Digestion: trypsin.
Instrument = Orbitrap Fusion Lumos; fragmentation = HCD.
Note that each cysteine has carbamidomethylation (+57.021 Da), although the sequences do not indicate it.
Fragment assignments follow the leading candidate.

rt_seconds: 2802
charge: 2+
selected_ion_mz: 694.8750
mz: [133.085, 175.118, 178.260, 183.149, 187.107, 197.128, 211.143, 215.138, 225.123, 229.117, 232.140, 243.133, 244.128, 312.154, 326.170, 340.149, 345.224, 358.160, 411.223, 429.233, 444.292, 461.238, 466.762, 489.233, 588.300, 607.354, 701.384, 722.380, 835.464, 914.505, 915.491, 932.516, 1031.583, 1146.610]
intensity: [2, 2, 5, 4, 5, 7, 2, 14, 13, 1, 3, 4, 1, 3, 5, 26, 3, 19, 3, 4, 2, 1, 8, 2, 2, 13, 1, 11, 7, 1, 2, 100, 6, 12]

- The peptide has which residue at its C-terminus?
  Arginine, written R.

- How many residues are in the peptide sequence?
  12 residues long.

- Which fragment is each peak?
  y1 175.118
y2 232.140
y3 345.224
y4 444.292
y5 607.354
y6 722.380
y7 835.464
y8 932.516
y8^2+ 466.762
y9 1031.583
y10 1146.610
b2 243.133
b3 358.160
y8-18 914.505
y8-17 915.491
b2-18 225.123
b3-18 340.149
a2 215.138
int PL-28 183.149
int VP 197.128
int PL 211.143
int LD 229.117
int DVP 312.154
int PLD 326.170
int PLDY 489.233
int PLDYV 588.300
int PLDYVL 701.384

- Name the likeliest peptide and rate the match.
  ELDVPLDYVLGR, probability 99%

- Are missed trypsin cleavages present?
  Missed cleavages: none.

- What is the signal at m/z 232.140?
  The ion observed at m/z 232.140 is y2. It represents the last 2 residues (GR), charge 1+.

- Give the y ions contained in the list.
  y1, y2, y3, y4, y5, y6, y7, y8, y9 and y10.

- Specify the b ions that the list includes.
  b2 and b3.